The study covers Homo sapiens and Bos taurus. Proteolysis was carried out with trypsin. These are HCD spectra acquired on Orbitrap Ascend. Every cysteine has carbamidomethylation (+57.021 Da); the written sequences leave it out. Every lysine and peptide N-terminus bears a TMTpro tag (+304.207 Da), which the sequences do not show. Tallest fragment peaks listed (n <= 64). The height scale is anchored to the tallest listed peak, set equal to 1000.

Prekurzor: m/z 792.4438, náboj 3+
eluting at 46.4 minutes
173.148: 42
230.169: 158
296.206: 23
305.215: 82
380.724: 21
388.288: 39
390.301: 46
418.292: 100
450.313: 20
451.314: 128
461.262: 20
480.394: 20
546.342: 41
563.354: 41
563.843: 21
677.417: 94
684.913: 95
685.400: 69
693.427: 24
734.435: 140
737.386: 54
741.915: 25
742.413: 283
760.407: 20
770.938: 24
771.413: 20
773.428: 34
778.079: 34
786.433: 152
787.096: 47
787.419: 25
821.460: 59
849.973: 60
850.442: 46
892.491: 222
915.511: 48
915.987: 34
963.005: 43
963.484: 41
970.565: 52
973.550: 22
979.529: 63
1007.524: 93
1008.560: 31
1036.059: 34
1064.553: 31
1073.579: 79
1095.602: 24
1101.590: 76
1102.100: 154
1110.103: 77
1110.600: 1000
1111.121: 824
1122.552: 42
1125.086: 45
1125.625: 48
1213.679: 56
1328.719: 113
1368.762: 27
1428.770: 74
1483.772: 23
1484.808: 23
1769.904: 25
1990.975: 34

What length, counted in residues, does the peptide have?
13 amino acid residues.

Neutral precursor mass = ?
M = (m/z − 1.00728) × 3 = 2374.310 Da.

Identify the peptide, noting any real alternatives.
IQFKQDDGTGPEK (0.99)

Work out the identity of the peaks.
y1 451.314, y3 677.417, y4 734.435, y6 892.491, y7 1007.524, y8 1122.552, y11++ 915.511, y12++ 979.529, b1 418.292, b3 693.427, b6++ 684.913, b7++ 742.413, b8++ 770.938, b9++ 821.460, b10++ 849.973, b12++ 963.005, a1 390.301, prec-H2O+++ 786.433, intact tag 305.215

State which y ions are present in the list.
y1, y3, y4, y6, y7, y8, y11 and y12.

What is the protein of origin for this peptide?
Far upstream element-binding protein 2 (KHSRP, Q92945, Homo sapiens), residues 356 to 368; it is shared, with other genes numbering 1.